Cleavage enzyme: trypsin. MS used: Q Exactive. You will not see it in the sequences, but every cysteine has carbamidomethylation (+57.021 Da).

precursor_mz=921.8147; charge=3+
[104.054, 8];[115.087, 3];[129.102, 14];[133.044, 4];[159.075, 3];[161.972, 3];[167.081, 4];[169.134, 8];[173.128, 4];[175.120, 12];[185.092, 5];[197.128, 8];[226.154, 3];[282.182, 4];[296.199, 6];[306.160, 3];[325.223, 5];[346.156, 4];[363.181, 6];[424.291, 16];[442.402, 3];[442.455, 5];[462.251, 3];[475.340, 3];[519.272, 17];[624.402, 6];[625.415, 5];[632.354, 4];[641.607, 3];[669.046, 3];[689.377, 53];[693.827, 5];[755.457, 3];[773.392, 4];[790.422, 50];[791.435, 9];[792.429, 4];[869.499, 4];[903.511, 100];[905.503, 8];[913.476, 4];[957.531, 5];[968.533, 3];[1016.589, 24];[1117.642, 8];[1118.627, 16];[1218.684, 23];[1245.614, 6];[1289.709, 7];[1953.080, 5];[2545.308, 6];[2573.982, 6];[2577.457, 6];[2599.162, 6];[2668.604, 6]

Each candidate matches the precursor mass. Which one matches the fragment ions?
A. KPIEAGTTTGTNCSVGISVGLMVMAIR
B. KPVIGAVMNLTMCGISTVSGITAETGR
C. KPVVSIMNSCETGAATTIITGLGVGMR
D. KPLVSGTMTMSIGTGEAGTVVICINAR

Option C, KPVVSIMNSCETGAATTIITGLGVGMR.

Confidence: 99%
Fragment assignments:
- M immonium, 104.054
- C(cam) immonium, 133.044
- int. TG, 159.075
- int. PV-CO, 169.134
- y1, 175.120
- int. PV, 197.128
- b2, 226.154
- int. PVV, 296.199
- y2, 306.160
- b3, 325.223
- y3-NH3, 346.156
- y3, 363.181
- b4, 424.291
- y4, 462.251
- y5, 519.272
- b6, 624.402
- y6, 632.354
- y7, 689.377
- b13-NH3++, 693.827
- b7, 755.457
- y8-NH3, 773.392
- y8, 790.422
- b8, 869.499
- y9, 903.511
- y10, 1016.589
- y11, 1117.642
- y12, 1218.684
- b11, 1245.614
- y13, 1289.709